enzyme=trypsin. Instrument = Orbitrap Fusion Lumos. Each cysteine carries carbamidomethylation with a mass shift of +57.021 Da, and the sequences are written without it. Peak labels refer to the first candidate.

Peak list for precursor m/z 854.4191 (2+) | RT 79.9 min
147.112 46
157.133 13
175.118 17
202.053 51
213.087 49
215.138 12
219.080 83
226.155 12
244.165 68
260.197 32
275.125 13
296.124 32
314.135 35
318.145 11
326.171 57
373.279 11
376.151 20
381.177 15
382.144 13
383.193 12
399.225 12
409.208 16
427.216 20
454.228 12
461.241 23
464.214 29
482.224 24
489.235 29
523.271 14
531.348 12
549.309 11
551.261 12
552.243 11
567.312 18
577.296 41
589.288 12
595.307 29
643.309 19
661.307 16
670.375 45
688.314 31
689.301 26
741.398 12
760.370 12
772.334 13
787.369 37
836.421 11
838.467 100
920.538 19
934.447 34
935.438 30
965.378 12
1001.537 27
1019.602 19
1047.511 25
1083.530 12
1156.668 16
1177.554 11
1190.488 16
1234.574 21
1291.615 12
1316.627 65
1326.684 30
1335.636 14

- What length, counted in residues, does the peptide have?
  Residues: 15.

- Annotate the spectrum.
  147.112 [y1 +K], 244.165 [y2 +P], 670.375 [y6], 838.467 [y8 +PA], 1001.537 [y9 +Y], 1326.684 [y12 +PDL], 219.080 [b2 +AM[Oxidation]], 382.144 [b3 +Y], 226.155 [y2-H2O], 318.145 [b3-CH4SO], 643.309 [b6-CH4SO], 689.301 [b6-H2O], 296.124 [int(PDT-H2O)], 314.135 [int(PDT)], 326.171 [int(PDL)], 376.151 [int(YPD)], 381.177 [int(PAPD)], 427.216 [int(PDTI)], 482.224 [int(PAPDT)], 489.235 [int(YPDL)], 595.307 [int(PAPDTI)]

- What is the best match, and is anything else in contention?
  AM[Oxidation]YPDLYPAPDTIPK [very high, 99%]
Likely also present: ALNDHHVFLEGTILK/2 at m/z 853.97, with 260.197 [y2], 373.279 [y3], 531.348 [y5], 688.314 [b6], 920.538 [y8], 934.447 [b8], 1156.668 [y10]